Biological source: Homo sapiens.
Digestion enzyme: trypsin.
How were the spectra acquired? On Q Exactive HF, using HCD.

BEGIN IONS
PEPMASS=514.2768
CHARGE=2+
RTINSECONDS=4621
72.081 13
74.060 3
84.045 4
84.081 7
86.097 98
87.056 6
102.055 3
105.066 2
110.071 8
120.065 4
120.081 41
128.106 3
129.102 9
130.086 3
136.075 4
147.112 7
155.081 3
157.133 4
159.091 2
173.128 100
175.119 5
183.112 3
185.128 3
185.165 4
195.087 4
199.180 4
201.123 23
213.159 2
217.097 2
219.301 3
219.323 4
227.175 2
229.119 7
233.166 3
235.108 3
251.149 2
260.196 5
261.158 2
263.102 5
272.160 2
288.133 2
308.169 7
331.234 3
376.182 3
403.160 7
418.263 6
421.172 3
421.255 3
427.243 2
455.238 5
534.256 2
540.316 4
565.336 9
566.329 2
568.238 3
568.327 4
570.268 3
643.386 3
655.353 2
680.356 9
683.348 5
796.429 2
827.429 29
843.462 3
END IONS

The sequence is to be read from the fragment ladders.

Given a precursor m/z of 514.2768 and a charge of 2+, the neutral mass equals 1026.539 Da.

In the y series, reading runs from the C-terminus and begins at water plus a proton (19.018):
y1 147.112: +128.094 = K
y2 260.196: +113.084 = L/I
y3 331.234: +71.038 = A
y4 418.263: +87.029 = S
y5 565.336: +147.073 = F
y6 680.356: +115.020 = D
y7 827.429: +147.073 = F
Gap between the last y ion and the whole peptide (MH+): 200.12 = a mass that would fit L/I + S, or T + V

These steps get as far as [200.12 Da]FDFSALK, leaving the gaps open. I and L are not distinguished.

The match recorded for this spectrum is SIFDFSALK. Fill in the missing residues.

200.12: SI, 200.116 by calculation
The whole peptide comes to 1026.539 Da, against 1026.539 measured.

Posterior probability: 0.99
Matched peaks: a2 173.128; L/I immonium 86.097; F immonium 120.081; y7 827.429; b2 201.123; y1-H2O 129.102; y6 680.356; y5 565.336; y1 147.112; K-NH3 immonium 84.081; y4 418.263; internal-FD 263.102; y2 260.196; internal-AL-CO 157.133; internal-FS 235.108; y3 331.234; b2-H2O 183.112; internal-IF-CO 233.166; internal-DFSA 421.172; internal-AL 185.128; y1-NH3 130.086; internal-IF 261.158; internal-SAL 272.160; internal-FS-H2O 217.097